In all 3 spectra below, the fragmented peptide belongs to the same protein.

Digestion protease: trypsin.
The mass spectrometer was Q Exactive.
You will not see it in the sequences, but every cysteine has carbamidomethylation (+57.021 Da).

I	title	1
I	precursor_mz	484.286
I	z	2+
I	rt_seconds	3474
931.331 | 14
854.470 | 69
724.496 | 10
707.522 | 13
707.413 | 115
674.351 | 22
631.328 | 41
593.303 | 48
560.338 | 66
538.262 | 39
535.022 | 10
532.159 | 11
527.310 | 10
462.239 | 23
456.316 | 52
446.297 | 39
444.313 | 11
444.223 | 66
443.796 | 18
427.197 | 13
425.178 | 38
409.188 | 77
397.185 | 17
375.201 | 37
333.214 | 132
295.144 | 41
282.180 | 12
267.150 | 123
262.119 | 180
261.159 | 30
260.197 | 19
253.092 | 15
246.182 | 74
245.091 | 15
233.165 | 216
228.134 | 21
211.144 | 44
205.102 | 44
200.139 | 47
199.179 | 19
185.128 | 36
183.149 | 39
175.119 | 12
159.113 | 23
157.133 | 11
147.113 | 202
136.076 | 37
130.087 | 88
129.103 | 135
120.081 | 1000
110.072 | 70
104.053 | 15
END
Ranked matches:
- IFFNISVK [firm, 99%]
What each peak is: {"120.081": "immonium F", "129.103": "y1-H2O", "130.087": "y1-NH3", "147.113": "y1", "200.139": "internal NI-CO", "228.134": "internal NI", "233.165": "a2", "246.182": "y2", "261.159": "b2", "262.119": "internal FN", "267.150": "internal FF-CO", "295.144": "internal FF", "333.214": "y3", "375.201": "internal FNI", "409.188": "internal FFN", "446.297": "y4", "560.338": "y5", "707.413": "y6", "854.470": "y7"}

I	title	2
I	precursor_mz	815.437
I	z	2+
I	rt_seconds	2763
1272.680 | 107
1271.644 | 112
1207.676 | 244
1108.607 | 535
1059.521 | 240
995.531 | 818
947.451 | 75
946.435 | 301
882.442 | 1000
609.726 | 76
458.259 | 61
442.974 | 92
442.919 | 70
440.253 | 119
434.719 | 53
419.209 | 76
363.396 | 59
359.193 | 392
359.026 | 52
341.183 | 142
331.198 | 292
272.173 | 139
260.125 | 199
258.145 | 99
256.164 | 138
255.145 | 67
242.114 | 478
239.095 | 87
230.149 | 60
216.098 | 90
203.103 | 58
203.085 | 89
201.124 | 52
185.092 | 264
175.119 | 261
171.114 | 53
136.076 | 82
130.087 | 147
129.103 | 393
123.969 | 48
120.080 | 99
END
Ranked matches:
- TTGVVILGQNEVM[Oxidation]PR [firm, 99%]
What each peak is: {"175.119": "y1", "185.092": "b2-H2O", "203.103": "b2", "242.114": "b3-H2O", "255.145": "y2-NH3", "256.164": "internal GVV", "258.145": "internal TGV", "260.125": "b3", "272.173": "y2", "331.198": "a4", "341.183": "b4-H2O", "359.193": "b4", "419.209": "y3", "440.253": "b5-H2O", "458.259": "b5", "882.442": "y8-CH4SO", "946.435": "y8", "995.531": "y9-CH4SO", "1059.521": "y9", "1108.607": "y10-CH4SO", "1207.676": "y11-CH4SO"}

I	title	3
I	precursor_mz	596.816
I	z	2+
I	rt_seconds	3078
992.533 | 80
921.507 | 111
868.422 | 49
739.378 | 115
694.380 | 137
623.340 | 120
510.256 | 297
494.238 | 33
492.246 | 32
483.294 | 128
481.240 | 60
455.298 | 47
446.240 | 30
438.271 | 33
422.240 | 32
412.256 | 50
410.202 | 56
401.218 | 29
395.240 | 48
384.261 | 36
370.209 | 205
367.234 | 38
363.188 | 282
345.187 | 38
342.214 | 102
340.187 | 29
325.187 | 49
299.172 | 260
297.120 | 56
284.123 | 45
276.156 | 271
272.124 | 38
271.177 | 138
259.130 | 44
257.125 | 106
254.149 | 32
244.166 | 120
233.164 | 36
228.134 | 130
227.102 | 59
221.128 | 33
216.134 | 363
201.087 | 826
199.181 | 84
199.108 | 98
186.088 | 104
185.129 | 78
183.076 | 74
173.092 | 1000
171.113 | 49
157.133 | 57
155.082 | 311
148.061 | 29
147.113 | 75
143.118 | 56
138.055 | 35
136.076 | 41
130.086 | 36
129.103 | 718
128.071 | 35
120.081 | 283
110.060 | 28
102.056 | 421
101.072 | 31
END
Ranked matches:
- AEAGGLAIFSKE [firm, 99%]
What each peak is: {"102.056": "immonium E", "120.081": "immonium F", "143.118": "internal GL-CO", "148.061": "y1", "157.133": "internal LA-CO", "171.113": "internal GL", "173.092": "a2", "183.076": "b2-H2O", "185.129": "internal LA", "186.088": "internal AGG", "201.087": "b2", "216.134": "internal SK", "228.134": "internal GGL", "259.130": "y2-NH3", "272.124": "b3", "276.156": "y2", "299.172": "internal AGGL", "363.188": "y3", "481.240": "b6-H2O", "492.246": "y4-H2O", "510.256": "y4", "623.340": "y5", "694.380": "y6", "921.507": "y9", "992.533": "y10"}

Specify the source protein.
CheR methyltransferase, SAM binding domain protein (cheR, A0A0B7GXL6, Treponema phagedenis).

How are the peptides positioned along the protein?
IFFNISVK (87-94), TTGVVILGQNEVMPR (415-429), AEAGGLAIFSKE (436-447).

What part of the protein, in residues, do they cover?
The protein has 447 residues and they cover 35 of them (8%).